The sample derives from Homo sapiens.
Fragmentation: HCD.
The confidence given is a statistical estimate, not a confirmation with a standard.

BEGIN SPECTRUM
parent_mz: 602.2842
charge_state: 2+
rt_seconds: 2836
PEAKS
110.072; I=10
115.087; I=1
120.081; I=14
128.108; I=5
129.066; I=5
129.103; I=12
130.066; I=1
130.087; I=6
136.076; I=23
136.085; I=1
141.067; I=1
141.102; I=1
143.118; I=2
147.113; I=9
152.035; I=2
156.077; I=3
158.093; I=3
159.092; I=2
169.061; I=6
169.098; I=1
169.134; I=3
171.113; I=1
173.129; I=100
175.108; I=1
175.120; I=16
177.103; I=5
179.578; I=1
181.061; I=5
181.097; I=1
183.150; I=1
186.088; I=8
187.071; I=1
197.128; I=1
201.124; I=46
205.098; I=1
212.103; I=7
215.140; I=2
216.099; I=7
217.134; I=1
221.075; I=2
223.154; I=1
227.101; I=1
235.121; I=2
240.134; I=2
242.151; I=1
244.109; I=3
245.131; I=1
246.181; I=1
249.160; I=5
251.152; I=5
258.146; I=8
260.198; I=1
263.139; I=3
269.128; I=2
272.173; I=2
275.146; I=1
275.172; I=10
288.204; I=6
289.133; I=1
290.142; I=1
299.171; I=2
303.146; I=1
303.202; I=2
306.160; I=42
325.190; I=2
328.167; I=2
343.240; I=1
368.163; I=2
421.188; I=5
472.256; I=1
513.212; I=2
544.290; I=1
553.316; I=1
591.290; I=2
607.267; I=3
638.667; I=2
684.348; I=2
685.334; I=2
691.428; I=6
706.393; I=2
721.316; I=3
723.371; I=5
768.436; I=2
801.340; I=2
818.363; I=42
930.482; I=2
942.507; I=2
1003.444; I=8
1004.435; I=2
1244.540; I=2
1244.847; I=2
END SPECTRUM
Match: SLGQPNWDMR, probability 0.99
Mods: none; Formula: C51H78N16O16S; Explained intensity: 57%; Backbone bonds with an ion: 8 of 9; From protein: Leucine-rich alpha-2-glycoprotein (LRG1, P02750); Protein's organism: Homo sapiens; Order taken from the database: S1-L2
Assigned peaks:
  175.120 y1
  306.160 y2
  421.188 y3
  607.267 y4
  721.316 y5
  818.363 y6
  1003.444 y8
  201.124 b2
  258.146 b3
  158.093 y1-17
  289.133 y2-17
  801.340 y6-17
  240.134 b3-18
  173.129 a2
  143.118 int. LG-28
  171.113 int. LG
  186.088 int. GQ
  212.103 int. PN
  299.171 int. LGQ
  513.212 int. PNWD
  159.092 Imm-W